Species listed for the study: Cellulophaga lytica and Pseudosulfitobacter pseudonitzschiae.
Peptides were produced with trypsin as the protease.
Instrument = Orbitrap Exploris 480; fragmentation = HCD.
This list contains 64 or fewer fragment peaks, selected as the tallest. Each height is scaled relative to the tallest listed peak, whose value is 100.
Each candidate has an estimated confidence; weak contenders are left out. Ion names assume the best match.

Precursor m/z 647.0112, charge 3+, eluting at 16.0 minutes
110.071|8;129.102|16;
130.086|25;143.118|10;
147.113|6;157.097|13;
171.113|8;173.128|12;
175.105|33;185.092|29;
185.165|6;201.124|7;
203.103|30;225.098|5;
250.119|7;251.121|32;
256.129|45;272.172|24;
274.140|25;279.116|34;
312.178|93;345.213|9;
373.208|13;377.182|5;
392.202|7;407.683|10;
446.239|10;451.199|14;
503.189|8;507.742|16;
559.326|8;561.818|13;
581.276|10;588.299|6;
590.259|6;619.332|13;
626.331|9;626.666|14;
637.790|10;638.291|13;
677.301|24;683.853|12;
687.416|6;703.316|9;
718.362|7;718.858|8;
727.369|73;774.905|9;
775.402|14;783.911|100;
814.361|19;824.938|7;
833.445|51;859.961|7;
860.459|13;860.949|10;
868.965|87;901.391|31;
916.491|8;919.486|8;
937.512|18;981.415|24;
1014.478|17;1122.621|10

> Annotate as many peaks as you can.
y1 = 147.113 | y4 = 446.239 | y5 = 559.326 | y6 = 687.416 | y8 = 937.512 | y10 = 1122.621 | y10++ = 561.818 | y11++ = 619.332 | y12++ = 683.853 | y13++ = 727.369 | y14++ = 783.911 | y15++ = 833.445 | y16++ = 868.965 | y17++ = 919.486 | b2 = 203.103 | b3 = 274.140 | b4 = 373.208 | y1-H2O = 129.102 | y1-NH3 = 130.086 | y13-H2O++ = 718.362 | y13-NH3++ = 718.858 | y14-H2O++ = 774.905 | y14-NH3++ = 775.402 | y15-NH3++ = 824.938 | y16-H2O++ = 859.961 | b2-H2O = 185.092 | b3-H2O = 256.129 | a2 = 175.105 | a4 = 345.213 | internal AV-CO = 143.118 | internal AV = 171.113 | internal LS-CO = 173.128 | internal LS = 201.124 | y16-H2O++ iso1 = 860.459

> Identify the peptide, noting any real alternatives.
* TTAVLSEDGKSYKINGQK [very strong, 99%]
Apparently also in the isolation window: MFLSHSYDHR (2+), giving b2 = 279.116 | y2 = 312.178 | b3 = 392.202 | y5 = 677.301 | y6 = 814.361 | y7 = 901.391 | b8 = 981.415 | y8 = 1014.478